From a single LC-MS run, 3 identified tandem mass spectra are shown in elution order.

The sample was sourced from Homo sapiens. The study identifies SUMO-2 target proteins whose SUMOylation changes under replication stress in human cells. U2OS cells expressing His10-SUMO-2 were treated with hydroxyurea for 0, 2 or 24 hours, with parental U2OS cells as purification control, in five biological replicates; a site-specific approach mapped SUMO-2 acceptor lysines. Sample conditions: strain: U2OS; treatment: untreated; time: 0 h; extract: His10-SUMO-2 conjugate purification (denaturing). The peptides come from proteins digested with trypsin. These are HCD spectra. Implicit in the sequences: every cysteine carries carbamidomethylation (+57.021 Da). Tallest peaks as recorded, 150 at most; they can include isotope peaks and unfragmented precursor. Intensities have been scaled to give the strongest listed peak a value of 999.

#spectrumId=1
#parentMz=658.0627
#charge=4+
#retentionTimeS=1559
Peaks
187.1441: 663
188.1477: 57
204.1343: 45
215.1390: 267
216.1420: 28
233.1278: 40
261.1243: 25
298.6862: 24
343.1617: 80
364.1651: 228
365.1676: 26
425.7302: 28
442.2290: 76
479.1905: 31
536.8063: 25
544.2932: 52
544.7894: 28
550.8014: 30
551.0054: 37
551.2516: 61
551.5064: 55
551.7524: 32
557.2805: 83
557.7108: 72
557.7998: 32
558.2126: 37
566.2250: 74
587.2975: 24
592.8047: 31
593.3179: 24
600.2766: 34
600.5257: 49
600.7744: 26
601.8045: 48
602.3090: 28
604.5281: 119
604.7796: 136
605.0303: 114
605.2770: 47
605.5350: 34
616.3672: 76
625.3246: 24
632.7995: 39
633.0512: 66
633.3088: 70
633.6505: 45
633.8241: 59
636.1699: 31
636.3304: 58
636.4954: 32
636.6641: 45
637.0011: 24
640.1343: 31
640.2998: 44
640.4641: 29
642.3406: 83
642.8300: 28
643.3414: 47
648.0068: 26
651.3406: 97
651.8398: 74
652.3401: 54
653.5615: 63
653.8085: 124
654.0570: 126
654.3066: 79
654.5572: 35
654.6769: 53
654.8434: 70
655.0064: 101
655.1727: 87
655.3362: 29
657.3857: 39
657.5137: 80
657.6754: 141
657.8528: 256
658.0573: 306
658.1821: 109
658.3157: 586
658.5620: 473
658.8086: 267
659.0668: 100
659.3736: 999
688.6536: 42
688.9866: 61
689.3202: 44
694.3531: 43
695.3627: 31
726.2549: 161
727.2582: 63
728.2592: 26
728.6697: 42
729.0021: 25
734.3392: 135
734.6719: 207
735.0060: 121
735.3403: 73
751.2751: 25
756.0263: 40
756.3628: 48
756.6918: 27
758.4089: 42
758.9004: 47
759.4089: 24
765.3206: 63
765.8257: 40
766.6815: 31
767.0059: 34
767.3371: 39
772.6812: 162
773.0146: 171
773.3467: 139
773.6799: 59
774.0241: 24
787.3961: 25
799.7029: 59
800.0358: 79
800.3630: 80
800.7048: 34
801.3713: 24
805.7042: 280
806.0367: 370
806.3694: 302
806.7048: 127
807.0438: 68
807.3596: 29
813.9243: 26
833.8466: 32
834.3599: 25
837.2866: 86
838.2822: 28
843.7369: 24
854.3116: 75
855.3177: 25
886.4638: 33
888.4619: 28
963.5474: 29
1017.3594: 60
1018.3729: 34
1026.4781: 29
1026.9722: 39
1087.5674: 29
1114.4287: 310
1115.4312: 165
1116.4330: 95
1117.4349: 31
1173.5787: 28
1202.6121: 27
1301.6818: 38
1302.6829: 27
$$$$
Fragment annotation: y2 (204.1343); y3 (364.1651); y4 (479.1905); y5 (566.2250); y6 (726.2549); y7 (854.3116); y9 (1114.4287); y13++ (765.3206); y14++ (833.8466); y17+++ (688.6536); y18+++ (734.3392); y19+++ (772.6812); y20+++ (805.7042); y20++++ (604.5281); y21++++ (632.7995); b2 (215.1390); b6 (694.3531); b7++ (425.7302); b8 (963.5474); b9++ (550.8014); b13++ (758.4089); b15++ (888.4619); b19+++ (756.0263); y7-NH3 (837.2866); a2 (187.1441); precursor-H2O++++ (653.5615); precursor-NH3++++ (653.8085); precursor++++ (658.0573); internal-PY-CO (233.1278); internal-PY (261.1243); internal-PYQCSD (751.2751); a2 M+1 (188.1477); b2 M+1 (216.1420); y3 M+1 (365.1676); y20++++ M+1 (604.7796); y20++++ M+2 (605.0303); y20++++ M+3 (605.2770); y21++++ M+1 (633.0512); precursor-NH3++++ M+1 (654.0570); precursor-NH3++++ M+2 (654.3066); precursor-NH3++++ M+3 (654.5572); y17+++ M+1 (688.9866); y17+++ M+2 (689.3202); b6 M+1 (695.3627); y6 M+1 (727.2582); y6 M+2 (728.2592); y18+++ M+1 (734.6719); y18+++ M+2 (735.0060); y18+++ M+3 (735.3403); b19+++ M+1 (756.3628); b19+++ M+2 (756.6918); y13++ M+1 (765.8257); y19+++ M+1 (773.0146); y19+++ M+2 (773.3467); y19+++ M+3 (773.6799); y20+++ M+1 (806.0367); y20+++ M+2 (806.3694); y20+++ M+3 (806.7048); y7 M+1 (855.3177); y9 M+1 (1115.4312); y9 M+2 (1116.4330); y9 M+3 (1117.4349)
Candidates, best first: {"TLVDHQRIHTGEKPYQCSDCGK": "99%"}
Modified residues: only the fixed ones
Protein match: Zinc finger protein 445 (ZNF445, P59923)
Organism: Homo sapiens

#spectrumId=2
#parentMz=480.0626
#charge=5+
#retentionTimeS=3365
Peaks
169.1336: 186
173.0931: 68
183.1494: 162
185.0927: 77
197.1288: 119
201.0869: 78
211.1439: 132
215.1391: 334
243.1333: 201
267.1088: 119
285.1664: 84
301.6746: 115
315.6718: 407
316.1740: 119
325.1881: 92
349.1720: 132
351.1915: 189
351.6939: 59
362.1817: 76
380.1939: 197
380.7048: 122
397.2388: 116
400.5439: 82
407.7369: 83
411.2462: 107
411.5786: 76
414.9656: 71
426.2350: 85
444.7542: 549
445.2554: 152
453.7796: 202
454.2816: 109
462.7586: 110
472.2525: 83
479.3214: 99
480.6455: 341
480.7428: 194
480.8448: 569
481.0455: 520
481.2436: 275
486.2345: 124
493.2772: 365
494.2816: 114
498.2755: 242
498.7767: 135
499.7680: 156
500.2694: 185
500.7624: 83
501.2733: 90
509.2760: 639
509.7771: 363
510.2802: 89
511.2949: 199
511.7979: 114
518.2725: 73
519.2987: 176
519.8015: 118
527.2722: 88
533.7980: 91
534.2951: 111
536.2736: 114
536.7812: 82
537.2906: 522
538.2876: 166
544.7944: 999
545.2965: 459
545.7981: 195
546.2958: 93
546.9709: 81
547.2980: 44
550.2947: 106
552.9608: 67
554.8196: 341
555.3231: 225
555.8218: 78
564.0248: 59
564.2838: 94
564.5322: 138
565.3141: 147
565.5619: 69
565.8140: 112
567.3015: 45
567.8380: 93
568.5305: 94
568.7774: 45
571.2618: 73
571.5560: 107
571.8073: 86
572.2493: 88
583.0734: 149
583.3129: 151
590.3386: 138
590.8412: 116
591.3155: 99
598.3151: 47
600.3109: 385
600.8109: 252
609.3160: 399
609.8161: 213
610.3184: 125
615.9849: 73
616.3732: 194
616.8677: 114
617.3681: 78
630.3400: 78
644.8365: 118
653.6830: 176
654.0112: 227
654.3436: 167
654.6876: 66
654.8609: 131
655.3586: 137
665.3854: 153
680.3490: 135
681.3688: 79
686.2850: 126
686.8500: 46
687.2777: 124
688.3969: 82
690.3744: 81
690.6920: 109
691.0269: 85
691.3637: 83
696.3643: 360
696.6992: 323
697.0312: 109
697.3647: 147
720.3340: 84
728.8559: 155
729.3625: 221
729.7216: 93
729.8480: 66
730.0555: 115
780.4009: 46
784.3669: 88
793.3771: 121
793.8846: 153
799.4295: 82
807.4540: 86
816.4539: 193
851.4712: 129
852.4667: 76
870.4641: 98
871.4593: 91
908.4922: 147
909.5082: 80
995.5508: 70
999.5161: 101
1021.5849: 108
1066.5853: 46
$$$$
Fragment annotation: y8++ (444.7542); y9++ (509.2760); y10++ (544.7944); y11++ (609.3160); y12++ (644.8365); y13++ (680.3490); y17+++ (615.9849); y18+++ (653.6830); y19+++ (696.3643); b2 (211.1439); b8++ (453.7796); b9++ (519.2987); b10++ (554.8196); b11++ (590.3386); b12++ (654.8609); b13++ (690.3744); y9-H2O++ (500.2694); y9-NH3++ (500.7624); y11-H2O++ (600.3109); b13-H2O++ (681.3688); a2 (183.1494); precursor+++ (799.4295); internal-PVQ (325.1881); y8++ M+1 (445.2554); b8++ M+1 (454.2816); y9++ M+1 (509.7771); y9++ M+2 (510.2802); b9++ M+1 (519.8015); y10++ M+1 (545.2965); y10++ M+2 (545.7981); y10++ M+3 (546.2958); b10++ M+1 (555.3231); b10++ M+2 (555.8218); b11++ M+1 (590.8412); y11-H2O++ M+1 (600.8109); y11++ M+1 (609.8161); y11++ M+2 (610.3184); b12++ M+1 (655.3586); y19+++ M+1 (696.6992); y19+++ M+2 (697.0312); y19+++ M+3 (697.3647)
Candidates, best first: {"LPVQLQRAMAAEAEASREARAK": "99%"}
Modified residues: none
Protein match: Stomatin (STOM, P27105)
Organism: Homo sapiens

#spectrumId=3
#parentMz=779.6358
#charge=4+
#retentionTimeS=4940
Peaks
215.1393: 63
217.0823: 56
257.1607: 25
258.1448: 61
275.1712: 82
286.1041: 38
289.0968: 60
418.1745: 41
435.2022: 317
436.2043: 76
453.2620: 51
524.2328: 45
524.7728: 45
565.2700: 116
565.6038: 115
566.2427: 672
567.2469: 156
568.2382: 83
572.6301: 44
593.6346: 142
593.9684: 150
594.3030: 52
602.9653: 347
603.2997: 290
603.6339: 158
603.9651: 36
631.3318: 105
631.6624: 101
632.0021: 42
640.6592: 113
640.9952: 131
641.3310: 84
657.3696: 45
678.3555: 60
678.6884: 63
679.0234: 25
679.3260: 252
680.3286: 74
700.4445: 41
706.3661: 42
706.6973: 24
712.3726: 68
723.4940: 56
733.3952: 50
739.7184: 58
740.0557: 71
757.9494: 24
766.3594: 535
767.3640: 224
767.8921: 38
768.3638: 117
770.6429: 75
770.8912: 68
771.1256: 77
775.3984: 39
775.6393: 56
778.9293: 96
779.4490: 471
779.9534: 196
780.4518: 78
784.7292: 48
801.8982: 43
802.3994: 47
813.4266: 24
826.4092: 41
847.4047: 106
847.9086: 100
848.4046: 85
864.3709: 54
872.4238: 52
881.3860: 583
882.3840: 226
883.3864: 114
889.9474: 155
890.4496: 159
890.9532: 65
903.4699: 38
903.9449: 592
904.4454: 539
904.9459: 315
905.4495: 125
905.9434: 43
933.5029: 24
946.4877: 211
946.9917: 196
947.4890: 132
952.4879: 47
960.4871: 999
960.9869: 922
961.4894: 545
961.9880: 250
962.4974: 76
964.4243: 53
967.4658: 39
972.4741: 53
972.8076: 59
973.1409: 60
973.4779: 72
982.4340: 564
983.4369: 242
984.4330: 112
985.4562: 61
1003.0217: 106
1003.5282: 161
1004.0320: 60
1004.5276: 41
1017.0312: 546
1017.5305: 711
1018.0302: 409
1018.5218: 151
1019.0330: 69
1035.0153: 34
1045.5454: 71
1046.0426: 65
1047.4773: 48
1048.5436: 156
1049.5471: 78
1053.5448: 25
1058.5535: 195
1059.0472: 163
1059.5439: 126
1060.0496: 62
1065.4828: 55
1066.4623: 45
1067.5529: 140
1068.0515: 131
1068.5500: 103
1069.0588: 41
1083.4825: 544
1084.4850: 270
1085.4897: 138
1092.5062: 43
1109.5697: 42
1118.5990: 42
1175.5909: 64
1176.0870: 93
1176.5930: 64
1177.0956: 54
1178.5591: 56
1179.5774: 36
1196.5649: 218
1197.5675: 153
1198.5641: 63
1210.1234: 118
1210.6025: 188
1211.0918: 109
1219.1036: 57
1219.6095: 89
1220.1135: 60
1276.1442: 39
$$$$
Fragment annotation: y2 (275.1712); y3 (435.2022); y4 (566.2427); y5 (679.3260); y6 (766.3594); y7 (881.3860); y8 (982.4340); y9 (1083.4825); y10 (1196.5649); y24+++ (972.4741); b3 (258.1448); b6 (657.3696); b9 (1048.5436); b9++ (524.7728); b14++ (847.4047); b14+++ (565.2700); b15++ (903.9449); b15+++ (602.9653); b16++ (960.4871); b16+++ (640.6592); b17++ (1017.0312); b17+++ (678.3555); b18++ (1067.5529); b20++ (1175.5909); b21++ (1219.1036); y2-H2O (257.1607); y3-NH3 (418.1745); y8-H2O (964.4243); y9-NH3 (1066.4623); y10-H2O (1178.5591); b18-H2O++ (1058.5535); b19-NH3++ (1109.5697); b21-NH3++ (1210.6025); internal-LT (215.1393); internal-TD (217.0823); internal-CQ (289.0968); y3 M+1 (436.2043); b14+++ M+1 (565.6038); y4 M+1 (567.2469); b15+++ M+1 (603.2997); b15+++ M+2 (603.6339); b15+++ M+3 (603.9651); b16+++ M+1 (640.9952); b16+++ M+2 (641.3310); b17+++ M+1 (678.6884); b17+++ M+2 (679.0234); y5 M+1 (680.3286); y6 M+1 (767.3640); y6 M+2 (768.3638); b14++ M+1 (847.9086); b14++ M+2 (848.4046); y7 M+1 (882.3840); y7 M+2 (883.3864); b15++ M+1 (904.4454); b15++ M+2 (904.9459); b15++ M+3 (905.4495); b16++ M+1 (960.9869); b16++ M+2 (961.4894); b16++ M+3 (961.9880); y24+++ M+1 (972.8076); y24+++ M+2 (973.1409); y24+++ M+3 (973.4779); y8 M+1 (983.4369); y8 M+2 (984.4330); b17++ M+1 (1017.5305); b17++ M+2 (1018.0302); b9 M+1 (1049.5471); b18-H2O++ M+1 (1059.0472); b18-H2O++ M+2 (1059.5439); b18-H2O++ M+3 (1060.0496); b18++ M+1 (1068.0515); b18++ M+2 (1068.5500); b18++ M+3 (1069.0588); y9 M+1 (1084.4850); y9 M+2 (1085.4897); b20++ M+1 (1176.0870); b20++ M+2 (1176.5930); b20++ M+3 (1177.0956); y10 M+1 (1197.5675); y10 M+2 (1198.5641); b21++ M+1 (1219.6095); b21++ M+2 (1220.1135)
Candidates, best first: {"SLGKRDLYDEAERCLILTTDSIMCQK": "99%"}
Modified residues: only the fixed ones
Protein match: Zinc finger protein 397 (ZNF397, Q8NF99)
Organism: Homo sapiens